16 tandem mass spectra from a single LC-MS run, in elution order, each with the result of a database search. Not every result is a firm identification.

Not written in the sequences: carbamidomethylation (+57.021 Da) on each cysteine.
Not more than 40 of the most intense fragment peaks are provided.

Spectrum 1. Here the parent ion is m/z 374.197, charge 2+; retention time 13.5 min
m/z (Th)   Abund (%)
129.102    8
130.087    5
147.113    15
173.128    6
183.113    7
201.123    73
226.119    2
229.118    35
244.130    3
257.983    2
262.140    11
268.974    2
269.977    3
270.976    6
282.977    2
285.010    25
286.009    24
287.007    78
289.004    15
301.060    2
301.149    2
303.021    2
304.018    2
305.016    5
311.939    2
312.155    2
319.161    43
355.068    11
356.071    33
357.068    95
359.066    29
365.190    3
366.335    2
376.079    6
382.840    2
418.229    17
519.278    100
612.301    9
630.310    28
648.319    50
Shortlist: {"VETVGDK": 0.99}
Calculated mass: 746.3810 Da
Protein match: Guanylate cyclase soluble subunit beta-1 (GUCY1B1, Q02153)
Measured neutral mass: 746.379 Da
Order not fixed by the main ion series: none
Annotated peaks: 129.102 -> y(1)-H2O, 130.087 -> y(1)-NH3, 147.113 -> y(1), 201.123 -> a(2), 229.118 -> b(2), 244.130 -> y(2)-H2O, 262.140 -> y(2), 301.149 -> y(3)-H2O, 312.155 -> b(3)-H2O, 319.161 -> y(3), 365.190 -> precursor-H2O 2+, 418.229 -> y(4), 519.278 -> y(5), 630.310 -> y(6)-H2O, 648.319 -> y(6)

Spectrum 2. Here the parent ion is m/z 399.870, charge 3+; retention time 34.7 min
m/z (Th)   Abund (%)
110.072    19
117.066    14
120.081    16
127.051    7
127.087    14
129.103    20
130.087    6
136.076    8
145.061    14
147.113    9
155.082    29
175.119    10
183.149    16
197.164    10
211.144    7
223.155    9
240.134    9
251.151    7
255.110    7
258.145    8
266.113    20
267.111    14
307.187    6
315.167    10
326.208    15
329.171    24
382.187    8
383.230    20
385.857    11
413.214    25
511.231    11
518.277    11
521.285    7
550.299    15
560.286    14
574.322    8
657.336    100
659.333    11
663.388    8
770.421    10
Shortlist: {"GSQ[Deamidated]GPLPFHEK": 0.50, "GSQGPLPFHEK at M+1": 0.50}
A deamidated peptide is hard to tell from a heavier isotope of the unmodified one.
Protein match: Mitochondrial dicarboxylate carrier (SLC25A10, Q9UBX3)
Measured neutral mass: 1196.588 Da
Annotated peaks under the best match: 110.072 -> immonium H, 117.066 -> a(2), 120.081 -> immonium F, 127.051 -> b(2)-H2O, 127.087 -> GP-CO internal, 129.103 -> y(1)-H2O, 130.087 -> y(1)-NH3, 145.061 -> b(2), 147.113 -> y(1), 155.082 -> GP internal, 183.149 -> PL-CO internal, 211.144 -> PL internal, 258.145 -> y(2)-H2O, 267.111 -> HE internal, 329.171 -> y(5) 2+, 382.187 -> PFH internal, 413.214 -> y(3), 511.231 -> PFHE internal, 560.286 -> y(4), 657.336 -> y(5), 770.421 -> y(6)

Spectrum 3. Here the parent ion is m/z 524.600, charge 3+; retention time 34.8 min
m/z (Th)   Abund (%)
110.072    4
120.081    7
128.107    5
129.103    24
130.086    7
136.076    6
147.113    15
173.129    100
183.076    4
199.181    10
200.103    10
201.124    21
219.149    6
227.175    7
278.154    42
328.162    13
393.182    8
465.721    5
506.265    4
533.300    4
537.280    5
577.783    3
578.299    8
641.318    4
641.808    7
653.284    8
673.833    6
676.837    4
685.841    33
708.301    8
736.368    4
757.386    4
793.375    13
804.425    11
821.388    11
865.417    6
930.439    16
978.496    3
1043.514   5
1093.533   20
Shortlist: {"TVAQQIHGTEIDMK at M+1": 0.90}
Calculated mass: 1569.7821 Da
Protein match: Guanylate cyclase soluble subunit beta-1 (GUCY1B1, Q02153)
Measured neutral mass: 1570.778 Da (M+1 peak)
Order not fixed by the main ion series: T1-V2, A3-Q5, G8-E10
Annotated peaks: 110.072 -> immonium H, 129.103 -> y(1)-H2O, 130.086 -> y(1)-NH3, 147.113 -> y(1), 173.129 -> a(2), 200.103 -> AQ internal, 201.124 -> b(2), 278.154 -> y(2), 328.162 -> AQQ internal, 393.182 -> y(3), 465.721 -> y(8) 2+, 506.265 -> y(4), 577.783 -> y(10)-NH3 2+, 641.318 -> y(11)-H2O 2+, 641.808 -> y(11)-NH3 2+, 676.837 -> y(12)-H2O 2+, 685.841 -> y(12) 2+, 793.375 -> y(7), 930.439 -> y(8), 1043.514 -> y(9)

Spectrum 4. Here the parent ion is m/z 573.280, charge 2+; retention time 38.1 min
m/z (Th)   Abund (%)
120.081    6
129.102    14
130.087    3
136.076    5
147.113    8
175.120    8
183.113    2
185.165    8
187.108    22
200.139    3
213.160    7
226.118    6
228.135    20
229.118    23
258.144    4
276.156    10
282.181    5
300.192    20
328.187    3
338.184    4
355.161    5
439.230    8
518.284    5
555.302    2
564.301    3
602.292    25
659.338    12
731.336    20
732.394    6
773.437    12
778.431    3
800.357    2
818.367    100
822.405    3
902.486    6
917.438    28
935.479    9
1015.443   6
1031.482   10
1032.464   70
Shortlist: {"IN[Deamidated]VSEYTYR": 0.99}
Calculated mass: 1144.5401 Da
Protein match: Guanylate cyclase soluble subunit beta-1 (GUCY1B1, Q02153)
Measured neutral mass: 1144.545 Da
Order not fixed by the main ion series: none
Annotated peaks: 136.076 -> immonium Y, 175.120 -> y(1), 187.108 -> VS internal, 229.118 -> b(2), 300.192 -> a(3), 328.187 -> b(3), 338.184 -> y(2), 439.230 -> y(3), 602.292 -> y(4), 731.336 -> y(5), 800.357 -> y(6)-H2O, 818.367 -> y(6), 917.438 -> y(7), 1015.443 -> y(8)-NH3, 1032.464 -> y(8)

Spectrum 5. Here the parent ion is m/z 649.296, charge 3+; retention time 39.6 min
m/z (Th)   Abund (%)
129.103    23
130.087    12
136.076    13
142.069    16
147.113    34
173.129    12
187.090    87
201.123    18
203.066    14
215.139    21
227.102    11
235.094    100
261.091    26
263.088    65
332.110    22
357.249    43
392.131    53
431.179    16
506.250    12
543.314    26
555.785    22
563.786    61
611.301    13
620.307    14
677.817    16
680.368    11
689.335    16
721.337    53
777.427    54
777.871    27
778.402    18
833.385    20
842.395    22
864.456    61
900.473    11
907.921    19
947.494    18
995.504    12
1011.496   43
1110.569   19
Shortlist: {"MMELSDEVM[Oxidation]SPHGEPIK": 0.99}
Calculated mass: 1944.8631 Da
Protein match: Guanylate cyclase soluble subunit alpha-1 (GUCY1A1, Q02108)
Measured neutral mass: 1944.866 Da
Order not fixed by the main ion series: G13-E14, P15-I16
Annotated peaks: 129.103 -> y(1)-H2O, 130.087 -> y(1)-NH3, 147.113 -> y(1), 173.129 -> LS-CO internal, 201.123 -> LS internal, 203.066 -> SD internal, 227.102 -> EP internal, 235.094 -> a(2), 261.091 -> ME internal, 263.088 -> b(2), 332.110 -> SDE internal, 357.249 -> y(3), 392.131 -> b(3), 431.179 -> SDEV internal, 506.250 -> y(9) 2+, 543.314 -> y(5), 555.785 -> y(10) 2+, 611.301 -> y(11)-H2O 2+, 620.307 -> y(11) 2+, 677.817 -> y(12) 2+, 680.368 -> y(6), 689.335 -> y(13)-CH4SO 2+, 721.337 -> y(13) 2+, 777.427 -> y(7), 777.871 -> y(14) 2+, 833.385 -> y(15)-H2O 2+, 842.395 -> y(15) 2+, 864.456 -> y(8), 907.921 -> y(16) 2+, 947.494 -> y(9)-CH4SO, 1011.496 -> y(9), 1110.569 -> y(10)

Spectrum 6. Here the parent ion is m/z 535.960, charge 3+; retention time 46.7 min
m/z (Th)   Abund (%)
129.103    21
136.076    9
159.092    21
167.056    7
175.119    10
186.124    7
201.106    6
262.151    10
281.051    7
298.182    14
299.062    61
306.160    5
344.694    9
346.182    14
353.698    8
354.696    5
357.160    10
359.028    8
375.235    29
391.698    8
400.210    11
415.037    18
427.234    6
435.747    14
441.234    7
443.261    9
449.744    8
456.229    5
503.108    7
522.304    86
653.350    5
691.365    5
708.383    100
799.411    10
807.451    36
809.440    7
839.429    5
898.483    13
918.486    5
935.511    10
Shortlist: {"GKKEPMQVWFLSR": 0.99}
Calculated mass: 1604.8497 Da
Protein match: Guanylate cyclase soluble subunit beta-1 (GUCY1B1, Q02153)
Measured neutral mass: 1604.858 Da
Order not fixed by the main ion series: G1-K2, K3-E4, P5-M6
Annotated peaks: 159.092 -> immonium W, 175.119 -> y(1), 186.124 -> b(2), 262.151 -> y(2), 346.182 -> y(5)-NH3 2+, 354.696 -> y(5) 2+, 357.160 -> PMQ internal, 375.235 -> y(3), 391.698 -> b(7)-NH3 2+, 400.210 -> b(7) 2+, 441.234 -> b(8)-NH3 2+, 443.261 -> b(4), 449.744 -> b(8) 2+, 456.229 -> PMQV internal, 522.304 -> y(4), 653.350 -> b(6)-H2O, 708.383 -> y(5), 799.411 -> b(7), 807.451 -> y(6), 898.483 -> b(8), 918.486 -> y(7)-NH3, 935.511 -> y(7)

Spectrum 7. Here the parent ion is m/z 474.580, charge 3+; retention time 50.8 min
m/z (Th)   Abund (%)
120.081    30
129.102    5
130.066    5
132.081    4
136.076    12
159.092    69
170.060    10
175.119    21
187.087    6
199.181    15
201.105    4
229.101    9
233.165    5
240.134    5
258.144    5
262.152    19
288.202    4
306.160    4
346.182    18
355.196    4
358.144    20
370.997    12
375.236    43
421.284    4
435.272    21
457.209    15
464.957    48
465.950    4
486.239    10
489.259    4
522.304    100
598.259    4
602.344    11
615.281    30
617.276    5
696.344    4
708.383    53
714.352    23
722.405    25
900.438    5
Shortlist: {"KEPMQ[Deamidated]VWFLSR": 0.99}
Calculated mass: 1420.7173 Da
Protein match: Guanylate cyclase soluble subunit beta-1 (GUCY1B1, Q02153)
Measured neutral mass: 1420.718 Da
Order not fixed by the main ion series: K1-E2
Annotated peaks: 120.081 -> immonium F, 159.092 -> immonium W, 175.119 -> y(1), 201.105 -> PM-CO internal, 229.101 -> PM internal, 240.134 -> b(2)-H2O, 258.144 -> b(2), 262.152 -> y(2), 346.182 -> y(5)-NH3 2+, 355.196 -> b(3), 358.144 -> EPM internal, 375.236 -> y(3), 457.209 -> PMQ[Deamidated]V internal, 486.239 -> b(4), 522.304 -> y(4), 598.259 -> b(5)-NH3, 615.281 -> b(5), 696.344 -> b(6)-H2O, 708.383 -> y(5), 714.352 -> b(6), 900.438 -> b(7)

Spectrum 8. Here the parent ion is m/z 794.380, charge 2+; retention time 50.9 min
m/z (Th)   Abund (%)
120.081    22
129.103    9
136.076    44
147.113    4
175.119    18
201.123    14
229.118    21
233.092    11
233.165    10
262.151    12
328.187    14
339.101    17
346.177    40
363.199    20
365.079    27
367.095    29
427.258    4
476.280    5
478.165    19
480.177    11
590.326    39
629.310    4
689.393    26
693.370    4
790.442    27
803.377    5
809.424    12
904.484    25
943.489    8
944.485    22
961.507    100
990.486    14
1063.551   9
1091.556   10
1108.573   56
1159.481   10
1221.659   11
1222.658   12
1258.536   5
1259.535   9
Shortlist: {"[Carbamyl]-YCLFGNTVNLTSR": 0.99}
Calculated mass: 1586.7511 Da
Protein match: Guanylate cyclase soluble subunit beta-1 (GUCY1B1, Q02153)
Measured neutral mass: 1586.745 Da
Order not fixed by the main ion series: Y1-C2
Annotated peaks: 120.081 -> immonium F, 136.076 -> immonium Y, 175.119 -> y(1), 201.123 -> TV internal, 262.151 -> y(2), 363.199 -> y(3), 476.280 -> y(4), 590.326 -> y(5), 689.393 -> y(6), 790.442 -> y(7), 904.484 -> y(8), 943.489 -> y(9)-H2O, 944.485 -> y(9)-NH3, 961.507 -> y(9), 1091.556 -> y(10)-NH3, 1108.573 -> y(10), 1221.659 -> y(11), 1222.658 -> y(11) 13C

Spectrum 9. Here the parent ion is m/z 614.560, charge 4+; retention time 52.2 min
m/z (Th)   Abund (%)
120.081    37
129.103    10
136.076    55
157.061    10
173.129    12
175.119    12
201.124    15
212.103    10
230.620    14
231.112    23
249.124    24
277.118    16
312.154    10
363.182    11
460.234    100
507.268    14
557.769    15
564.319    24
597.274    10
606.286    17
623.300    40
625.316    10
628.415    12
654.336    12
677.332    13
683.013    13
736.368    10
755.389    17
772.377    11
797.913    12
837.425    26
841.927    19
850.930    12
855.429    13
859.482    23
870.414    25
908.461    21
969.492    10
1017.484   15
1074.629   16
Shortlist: {"EFLQNLDALHDHLATIYPGMR at M+1": 0.40, "EFLQN[Deamidated]LDALHDHLATIYPGMR": 0.35, "EFLQ[Deamidated]NLDALHDHLATIYPGMR": 0.10}
Protein match: Guanylate cyclase soluble subunit beta-1 (GUCY1B1, Q02153)
Measured neutral mass: 2454.211 Da (M+1 peak)
Annotated peaks under the best match: 120.081 -> immonium F, 136.076 -> immonium Y, 175.119 -> y(1), 230.620 -> y(4) 2+, 249.124 -> a(2), 277.118 -> b(2), 312.154 -> y(5) 2+, 363.182 -> y(3), 460.234 -> y(4), 623.300 -> y(5), 736.368 -> y(6), 797.913 -> y(14) 2+, 837.425 -> y(7), 850.930 -> b(15)-H2O 2+, 855.429 -> y(15) 2+, 908.461 -> y(8)

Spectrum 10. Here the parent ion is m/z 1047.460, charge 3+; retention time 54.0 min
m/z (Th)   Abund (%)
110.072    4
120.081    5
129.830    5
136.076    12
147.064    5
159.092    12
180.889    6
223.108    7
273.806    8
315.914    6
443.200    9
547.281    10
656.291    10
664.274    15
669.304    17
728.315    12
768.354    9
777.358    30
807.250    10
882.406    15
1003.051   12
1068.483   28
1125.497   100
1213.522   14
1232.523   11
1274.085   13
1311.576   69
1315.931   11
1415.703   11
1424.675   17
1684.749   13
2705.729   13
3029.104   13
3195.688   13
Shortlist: {"SYFEHIGTYDNQMEIWGGENVEMSFR at M+1": 0.90}
Calculated mass: 3138.3488 Da
Protein match: Polypeptide N-acetylgalactosaminyltransferase 6 (GALNT6, Q8NCL4)
Measured neutral mass: 3139.358 Da (M+1 peak)
Order not fixed by the main ion series: S1-H5, G7-D10, N11-Q12, M13-E14, G18-E19, N20-V21, E22-R26
Annotated peaks: 110.072 -> immonium H, 120.081 -> immonium F, 136.076 -> immonium Y, 159.092 -> immonium W, 223.108 -> a(2), 656.291 -> y(11) 2+, 664.274 -> b(5), 669.304 -> y(5), 728.315 -> b(12) 2+, 768.354 -> y(13)-H2O 2+, 777.358 -> b(6), 882.406 -> y(7), 1068.483 -> y(9), 1125.497 -> y(10), 1213.522 -> b(10), 1311.576 -> y(11), 1424.675 -> y(12), 1684.749 -> y(14)

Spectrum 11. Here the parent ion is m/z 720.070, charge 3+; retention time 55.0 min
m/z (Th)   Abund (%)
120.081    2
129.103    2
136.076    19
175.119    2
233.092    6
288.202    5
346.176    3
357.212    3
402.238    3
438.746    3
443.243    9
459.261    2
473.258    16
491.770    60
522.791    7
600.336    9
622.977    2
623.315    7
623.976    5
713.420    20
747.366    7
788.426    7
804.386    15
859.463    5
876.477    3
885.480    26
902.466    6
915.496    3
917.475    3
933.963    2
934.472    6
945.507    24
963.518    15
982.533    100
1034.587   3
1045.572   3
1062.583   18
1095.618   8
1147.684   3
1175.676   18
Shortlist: {"[Acetyl]-KTDTLLYSVLPPSVANELR": 0.90}
Calculated mass: 2157.1681 Da
Protein match: Guanylate cyclase soluble subunit beta-1 (GUCY1B1, Q02153)
Measured neutral mass: 2157.188 Da
Order not fixed by the main ion series: K1-V9, S13-E17
Annotated peaks: 136.076 -> immonium Y, 175.119 -> y(1), 288.202 -> y(2), 443.243 -> y(8) 2+, 491.770 -> y(9) 2+, 788.426 -> y(7), 859.463 -> b(7)-H2O, 885.480 -> y(8), 982.533 -> y(9), 1095.618 -> y(10)

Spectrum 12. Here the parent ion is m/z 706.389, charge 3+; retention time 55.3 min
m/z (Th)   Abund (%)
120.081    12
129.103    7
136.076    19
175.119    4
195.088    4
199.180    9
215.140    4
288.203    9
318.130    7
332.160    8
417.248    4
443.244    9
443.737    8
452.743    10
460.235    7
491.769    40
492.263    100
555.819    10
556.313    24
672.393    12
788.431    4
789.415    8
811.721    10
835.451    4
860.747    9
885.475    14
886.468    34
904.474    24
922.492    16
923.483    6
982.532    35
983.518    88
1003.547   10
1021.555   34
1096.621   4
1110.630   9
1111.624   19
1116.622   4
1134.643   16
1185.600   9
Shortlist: {"KTDTLLYSVLPPSVAN[Deamidated]ELR": 0.98}
Calculated mass: 2116.1416 Da
Protein match: Guanylate cyclase soluble subunit beta-1 (GUCY1B1, Q02153)
Measured neutral mass: 2116.145 Da
Order not fixed by the main ion series: K1-L6, S13-N16
Annotated peaks: 136.076 -> immonium Y, 175.119 -> y(1), 215.140 -> TL internal, 288.203 -> y(2), 318.130 -> TDT internal, 417.248 -> y(3), 443.737 -> y(8) 2+, 452.743 -> b(8)-H2O 2+, 492.263 -> y(9) 2+, 672.393 -> b(6), 789.415 -> y(7), 835.451 -> b(7), 886.468 -> y(8), 904.474 -> b(8)-H2O, 922.492 -> b(8), 983.518 -> y(9), 1003.547 -> b(9)-H2O, 1021.555 -> b(9), 1096.621 -> y(10), 1116.622 -> b(10)-H2O, 1134.643 -> b(10)

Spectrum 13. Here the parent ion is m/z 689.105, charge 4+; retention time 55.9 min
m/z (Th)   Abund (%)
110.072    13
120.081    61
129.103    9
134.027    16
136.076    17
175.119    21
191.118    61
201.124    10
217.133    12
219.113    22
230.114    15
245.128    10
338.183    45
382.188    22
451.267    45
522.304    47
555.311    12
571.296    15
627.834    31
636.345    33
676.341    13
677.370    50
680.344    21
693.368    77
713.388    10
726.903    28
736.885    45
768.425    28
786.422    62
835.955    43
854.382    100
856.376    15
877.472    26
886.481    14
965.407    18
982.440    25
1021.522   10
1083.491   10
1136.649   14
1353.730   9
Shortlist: {"AFPFHIIFDRDLVVTQ[Deamidated]CGNAIYR": 0.55, "AFPFHIIFDRDLVVTQCGN[Deamidated]AIYR": 0.40}
These differ only in where the modification sits.
Protein match: Guanylate cyclase soluble subunit beta-1 (GUCY1B1, Q02153)
Measured neutral mass: 2752.391 Da
Annotated peaks under the best match: 110.072 -> immonium H, 120.081 -> immonium F, 136.076 -> immonium Y, 175.119 -> y(1), 191.118 -> a(2), 201.124 -> VT internal, 217.133 -> FP-CO internal, 219.113 -> b(2), 245.128 -> FP internal, 338.183 -> y(2), 382.188 -> PFH internal, 451.267 -> y(3), 522.304 -> y(4), 636.345 -> y(5), 676.341 -> y(6)-NH3, 680.344 -> b(11) 2+, 693.368 -> y(6), 736.885 -> b(12) 2+, 786.422 -> b(13) 2+, 835.955 -> b(14) 2+, 877.472 -> b(15)-H2O 2+, 886.481 -> b(15) 2+, 965.407 -> y(8)-NH3, 982.440 -> y(8), 1083.491 -> y(9)

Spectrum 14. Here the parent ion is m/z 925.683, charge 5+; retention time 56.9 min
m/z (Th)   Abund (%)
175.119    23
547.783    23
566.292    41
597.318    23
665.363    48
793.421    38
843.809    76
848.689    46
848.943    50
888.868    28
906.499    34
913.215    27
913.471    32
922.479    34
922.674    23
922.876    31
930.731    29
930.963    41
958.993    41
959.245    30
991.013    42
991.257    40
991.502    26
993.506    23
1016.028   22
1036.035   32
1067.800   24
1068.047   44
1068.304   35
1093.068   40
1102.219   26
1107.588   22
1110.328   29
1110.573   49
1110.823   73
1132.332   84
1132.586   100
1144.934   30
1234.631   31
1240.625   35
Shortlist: {"VSAVEEVRSHVKVLQEMLSMYRRPGQAPPDQEALQVVYER": 0.60}
Measured neutral mass: 4623.379 Da
Annotated peaks: 175.119 -> y(1), 547.783 -> b(10) 2+, 566.292 -> y(4), 597.318 -> b(11) 2+, 665.363 -> y(5), 793.421 -> y(6), 906.499 -> y(7)

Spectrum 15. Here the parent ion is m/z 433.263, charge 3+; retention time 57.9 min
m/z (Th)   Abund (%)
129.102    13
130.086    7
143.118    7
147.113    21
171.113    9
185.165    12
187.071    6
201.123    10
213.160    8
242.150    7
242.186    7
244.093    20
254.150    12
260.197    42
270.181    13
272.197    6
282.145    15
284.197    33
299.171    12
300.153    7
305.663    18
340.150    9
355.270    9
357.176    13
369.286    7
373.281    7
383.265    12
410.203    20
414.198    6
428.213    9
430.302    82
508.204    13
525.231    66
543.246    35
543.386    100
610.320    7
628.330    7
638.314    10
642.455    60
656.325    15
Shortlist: {"EGLQDIVIGIIK": 0.99}
Calculated mass: 1296.7653 Da
Protein match: Guanylate cyclase soluble subunit beta-1 (GUCY1B1, Q02153)
Measured neutral mass: 1296.767 Da
Order not fixed by the main ion series: E1-G2
Annotated peaks: 129.102 -> y(1)-H2O, 130.086 -> y(1)-NH3, 143.118 -> GL-CO internal, 147.113 -> y(1), 171.113 -> GL internal, 185.165 -> IV-CO internal, 187.071 -> b(2), 213.160 -> IV internal, 242.150 -> LQ internal, 242.186 -> y(2)-H2O, 244.093 -> QD internal, 260.197 -> y(2), 270.181 -> VIG internal, 272.197 -> y(5) 2+, 282.145 -> b(3)-H2O, 284.197 -> IGI internal, 299.171 -> GLQ internal, 300.153 -> b(3), 355.270 -> y(3)-H2O, 357.176 -> LQD internal, 373.281 -> y(3), 383.265 -> IVIG internal, 410.203 -> b(4)-H2O, 414.198 -> GLQD internal, 428.213 -> b(4), 430.302 -> y(4), 525.231 -> b(5)-H2O, 543.246 -> b(5), 543.386 -> y(5), 628.330 -> a(6), 638.314 -> b(6)-H2O, 642.455 -> y(6), 656.325 -> b(6)

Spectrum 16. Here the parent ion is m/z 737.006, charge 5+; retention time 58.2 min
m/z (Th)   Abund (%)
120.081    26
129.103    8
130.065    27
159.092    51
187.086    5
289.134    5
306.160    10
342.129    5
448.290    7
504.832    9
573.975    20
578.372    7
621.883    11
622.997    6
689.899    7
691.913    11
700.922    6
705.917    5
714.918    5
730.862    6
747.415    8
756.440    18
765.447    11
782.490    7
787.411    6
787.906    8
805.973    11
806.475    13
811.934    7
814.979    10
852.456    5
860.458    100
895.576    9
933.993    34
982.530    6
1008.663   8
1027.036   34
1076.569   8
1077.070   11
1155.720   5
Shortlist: {"VKGRVIEILFSWTVWFPEDIKIRDAYQMLK": 0.90}
Calculated mass: 3679.9953 Da
Protein match: ADP-ribosylation factor-binding protein GGA2 (GGA2, Q9UJY4)
Measured neutral mass: 3679.994 Da
Order not fixed by the main ion series: V1-E7, I20-K30
Annotated peaks: 120.081 -> immonium F, 129.103 -> y(1)-H2O, 159.092 -> immonium W, 342.129 -> PED internal, 448.290 -> b(8) 2+, 504.832 -> b(9) 2+, 573.975 -> y(14) 3+, 578.372 -> b(10) 2+, 621.883 -> b(11) 2+, 622.997 -> y(15) 3+, 689.899 -> y(11) 2+, 705.917 -> b(12)-H2O 2+, 714.918 -> b(12) 2+, 747.415 -> y(12) 2+, 756.440 -> b(13)-H2O 2+, 765.447 -> b(13) 2+, 782.490 -> b(7), 805.973 -> b(14)-H2O 2+, 806.475 -> b(14)-NH3 2+, 811.934 -> y(13) 2+, 814.979 -> b(14) 2+, 860.458 -> y(14) 2+, 895.576 -> b(8), 933.993 -> y(15) 2+, 1008.663 -> b(9), 1027.036 -> y(16) 2+, 1076.569 -> y(17) 2+, 1077.070 -> y(17) 2+ 13C, 1155.720 -> b(10)

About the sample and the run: This sample is of Homo sapiens origin. The peptides result from digestion with trypsin. Fragmentation was done with HCD.